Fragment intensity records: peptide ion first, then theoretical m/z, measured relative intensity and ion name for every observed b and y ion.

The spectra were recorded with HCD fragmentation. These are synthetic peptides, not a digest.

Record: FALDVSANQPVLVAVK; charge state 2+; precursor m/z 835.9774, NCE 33
147.113|40.4 [y1]; 219.113|100.0 [b2]; 246.181|19.9 [y2];
317.218|58.0 [y3]; 332.197|14.7 [b3]; 416.287|21.2 [y4];
447.224|64.6 [b4]; 529.371|22.7 [y5]; 546.292|12.4 [b5];
725.492|63.3 [y7]; 818.404|9.8 [b8]; 967.594|25.9 [y9];
1038.631|25.3 [y10]; 1125.663|67.5 [y11]; 1224.731|14.4 [y12];
1339.758|17.8 [y13]

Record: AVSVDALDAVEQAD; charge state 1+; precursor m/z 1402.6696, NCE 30
171.113|22.4 [b2]; 258.145|24.8 [b3]; 333.140|13.6 [y3];
357.213|11.7 [b4]; 472.240|28.2 [b5]; 543.277|46.3 [b6];
771.388|99.1 [b8]; 842.425|100.0 [b9]; 941.494|32.3 [b10];
1070.536|11.1 [b11]

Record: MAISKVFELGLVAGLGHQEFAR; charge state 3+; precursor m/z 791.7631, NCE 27
175.119|23.0 [y1]; 203.085|40.2 [b2]; 316.169|27.8 [b3];
403.201|17.4 [b4]; 422.707|14.6 [y7(2+)]; 507.759|32.5 [y9(2+)];
538.794|22.2 [b10(2+)]; 543.278|30.4 [y10(2+)]; 592.812|17.5 [y11(2+)];
595.336|20.2 [b11(2+)]; 630.364|49.9 [b6]; 644.870|19.3 [b12(2+)];
650.326|23.6 [y5]; 677.865|22.3 [y13(2+)]; 734.407|31.1 [y14(2+)];
787.385|36.3 [y6]; 798.928|17.0 [y15(2+)]; 844.406|59.9 [y7];
872.462|89.8 [y16(2+)]; 921.997|100.0 [y17(2+)]; 957.490|24.5 [y8];
986.044|42.7 [y18(2+)]; 1014.512|90.1 [y9]; 1029.560|56.4 [y19(2+)];
1076.581|38.0 [b10]; 1085.549|97.8 [y10]; 1100.085|17.5 [b21(2+)];
1121.621|15.4 [y21(2+)]; 1184.617|27.6 [y11]; 1189.665|35.5 [b11];
1288.733|15.0 [b12]; 1354.723|14.6 [y13]

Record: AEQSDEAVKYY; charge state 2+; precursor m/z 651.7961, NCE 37
182.081|40.2 [y1]; 201.087|95.6 [b2]; 329.146|21.7 [b3];
345.145|67.3 [y2]; 416.178|6.5 [b4]; 473.239|100.0 [y3];
531.205|20.4 [b5]; 572.308|13.6 [y4]; 643.345|7.4 [y5];
660.247|4.7 [b6]; 731.284|7.2 [b7]; 772.388|4.0 [y6];
830.353|2.5 [b8]; 887.415|4.0 [y7]; 974.447|6.2 [y8];
1102.505|1.5 [y9]; 1121.511|1.8 [b10]

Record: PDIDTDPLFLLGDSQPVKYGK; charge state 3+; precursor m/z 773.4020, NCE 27
147.113|5.1 [y1]; 204.134|6.9 [y2]; 213.087|27.8 [b2];
326.171|11.2 [b3]; 346.211|3.0 [y6(2+)]; 367.198|11.9 [y3];
441.198|25.2 [b4]; 453.756|4.2 [y8(2+)]; 495.293|9.3 [y4];
539.780|7.2 [y10(2+)]; 542.246|5.0 [b5]; 596.322|9.1 [y11(2+)];
652.864|4.1 [y12(2+)]; 657.273|12.1 [b6]; 691.414|22.9 [y6];
726.398|7.9 [y13(2+)]; 831.467|54.7 [y15(2+)]; 867.409|10.3 [b8];
888.980|7.7 [y16(2+)]; 906.504|9.9 [y8]; 939.504|100.0 [y17(2+)];
997.017|35.2 [y18(2+)]; 1014.478|13.5 [b9]; 1021.531|6.2 [y9];
1053.560|36.1 [y19(2+)]; 1078.553|30.4 [y10]; 1127.562|12.2 [b10];
1191.637|10.4 [y11]; 1304.721|6.1 [y12]; 1451.789|2.7 [y13]